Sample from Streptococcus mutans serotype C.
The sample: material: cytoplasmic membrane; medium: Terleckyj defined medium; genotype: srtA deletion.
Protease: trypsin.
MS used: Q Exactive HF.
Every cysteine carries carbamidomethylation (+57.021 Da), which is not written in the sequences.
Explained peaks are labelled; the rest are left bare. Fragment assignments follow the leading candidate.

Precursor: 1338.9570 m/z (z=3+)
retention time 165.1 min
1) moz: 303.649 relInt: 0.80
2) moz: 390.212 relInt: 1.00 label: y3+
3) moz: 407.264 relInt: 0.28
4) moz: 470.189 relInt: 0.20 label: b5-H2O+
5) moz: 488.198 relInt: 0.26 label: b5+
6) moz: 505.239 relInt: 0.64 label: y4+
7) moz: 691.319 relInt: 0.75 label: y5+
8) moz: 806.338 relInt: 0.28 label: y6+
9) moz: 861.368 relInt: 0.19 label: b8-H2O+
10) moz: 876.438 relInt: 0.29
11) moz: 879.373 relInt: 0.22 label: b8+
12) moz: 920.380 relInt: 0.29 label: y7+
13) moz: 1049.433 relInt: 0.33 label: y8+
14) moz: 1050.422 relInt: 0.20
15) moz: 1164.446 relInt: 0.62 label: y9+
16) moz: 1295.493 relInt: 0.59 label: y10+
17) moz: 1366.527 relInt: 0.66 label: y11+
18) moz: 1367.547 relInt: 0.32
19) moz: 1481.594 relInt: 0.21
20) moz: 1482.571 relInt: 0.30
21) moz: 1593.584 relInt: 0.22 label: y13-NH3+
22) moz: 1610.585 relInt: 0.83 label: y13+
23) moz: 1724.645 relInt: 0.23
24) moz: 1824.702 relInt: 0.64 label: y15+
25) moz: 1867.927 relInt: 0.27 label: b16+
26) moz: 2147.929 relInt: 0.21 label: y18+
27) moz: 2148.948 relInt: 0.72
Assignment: SAAEQ[Deamidated]IDYIEELVNKYPIITIEDAMDENDWDGWK (85%)
Modifications: deamidation on Q5; Molecular formula: C179H264N40O63S; Mass error: +2.2 ppm; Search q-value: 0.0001; Taxon: Streptococcus mutans; Measured neutral mass: 4013.849 Da; Residues whose order the peaks leave open: S1-Q5, I6-Y8, I9-Y16, P17-I19, T20-I21, E22-D23, G32-K34